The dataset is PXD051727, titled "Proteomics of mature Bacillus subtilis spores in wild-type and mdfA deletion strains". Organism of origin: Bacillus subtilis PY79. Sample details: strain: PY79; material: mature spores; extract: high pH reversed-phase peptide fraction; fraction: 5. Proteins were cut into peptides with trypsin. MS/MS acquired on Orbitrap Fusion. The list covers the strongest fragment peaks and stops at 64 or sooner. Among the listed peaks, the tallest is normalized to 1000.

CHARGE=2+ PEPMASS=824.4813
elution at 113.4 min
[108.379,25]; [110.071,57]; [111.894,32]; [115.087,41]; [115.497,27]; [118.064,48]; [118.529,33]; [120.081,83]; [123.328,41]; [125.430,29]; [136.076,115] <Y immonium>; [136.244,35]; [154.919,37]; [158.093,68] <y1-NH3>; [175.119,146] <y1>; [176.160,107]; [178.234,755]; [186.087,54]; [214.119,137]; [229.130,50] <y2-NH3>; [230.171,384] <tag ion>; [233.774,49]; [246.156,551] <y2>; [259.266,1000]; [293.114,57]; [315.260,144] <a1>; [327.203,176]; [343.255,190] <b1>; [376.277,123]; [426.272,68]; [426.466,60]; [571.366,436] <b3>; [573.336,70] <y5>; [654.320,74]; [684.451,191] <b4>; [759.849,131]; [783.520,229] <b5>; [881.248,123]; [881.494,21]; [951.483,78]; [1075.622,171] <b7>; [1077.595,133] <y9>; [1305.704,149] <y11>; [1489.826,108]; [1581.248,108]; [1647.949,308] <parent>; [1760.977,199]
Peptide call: [+229.1629]-LIDIVYELVDAR (near certain)
Modifications: a TMT 6/10/11-plex tag on the N-terminus
Molecular formula: C73[13C]4H127N16[15N]O22
Monoisotopic mass: 1646.9446 Da
Error: +2.1 ppm
Explained intensity: 46%
Species: Bacillus subtilis
Observed mass: 1646.948 Da
Order taken from the database: I2-D3, Y6-E7, L8-D10